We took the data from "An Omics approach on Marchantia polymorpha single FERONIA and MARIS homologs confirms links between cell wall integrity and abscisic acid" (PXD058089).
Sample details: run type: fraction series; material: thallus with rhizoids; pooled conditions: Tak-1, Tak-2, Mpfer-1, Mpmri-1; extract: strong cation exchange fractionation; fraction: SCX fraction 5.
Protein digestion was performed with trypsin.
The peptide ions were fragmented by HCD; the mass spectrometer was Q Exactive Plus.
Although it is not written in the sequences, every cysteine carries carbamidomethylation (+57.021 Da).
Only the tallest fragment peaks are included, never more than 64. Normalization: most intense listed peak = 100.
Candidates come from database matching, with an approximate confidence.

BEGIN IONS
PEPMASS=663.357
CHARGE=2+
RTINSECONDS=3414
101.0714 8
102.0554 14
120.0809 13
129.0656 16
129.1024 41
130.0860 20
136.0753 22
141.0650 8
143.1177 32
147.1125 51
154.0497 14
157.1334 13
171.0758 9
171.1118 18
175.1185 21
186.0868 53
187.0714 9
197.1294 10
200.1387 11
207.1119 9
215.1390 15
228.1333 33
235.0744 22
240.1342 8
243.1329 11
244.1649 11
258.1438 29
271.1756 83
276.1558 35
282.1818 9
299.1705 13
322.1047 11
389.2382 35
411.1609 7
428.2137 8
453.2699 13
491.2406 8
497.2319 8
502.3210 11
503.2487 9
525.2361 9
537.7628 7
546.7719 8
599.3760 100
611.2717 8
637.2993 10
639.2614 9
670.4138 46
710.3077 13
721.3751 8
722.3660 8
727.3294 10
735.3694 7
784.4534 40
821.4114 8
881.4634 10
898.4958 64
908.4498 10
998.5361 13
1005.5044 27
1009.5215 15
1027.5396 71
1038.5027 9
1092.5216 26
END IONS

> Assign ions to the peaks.
147.1125 is y_1 +K | 276.1558 is y_2 +E | 389.2382 is y_3 +L | 502.3210 is y_4 +L | 599.3760 is y_5 +P | 670.4138 is y_6 +A | 784.4534 is y_7 +N | 898.4958 is y_8 +N | 1027.5396 is y_9 +E | 129.0656 is b_2 +AG | 186.0868 is b_3 +G | 299.1705 is b_4 +L | 428.2137 is b_5 +E | 727.3294 is b_8 +NNA | 129.1024 is y_1-H2O | 130.0860 is y_1-NH3 | 258.1438 is y_2-H2O | 881.4634 is y_8-NH3 | 1009.5215 is y_9-H2O | 710.3077 is b_8-NH3 | 101.0714 is a_2 | 271.1756 is a_4 | 143.1177 is int(GL-CO) | 171.1118 is int(GL) | 215.1390 is int(LE-CO) | 228.1333 is int(GGL) | 243.1329 is int(LE) | 282.1818 is int(APL) | 453.2699 is int(PLLE) | 102.0554 is imm. E

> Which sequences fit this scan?
AGGLENNAPLLEK
Reliability: 0.99

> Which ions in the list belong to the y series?
y1, y2, y3, y4, y5, y6, y7, y8 and y9.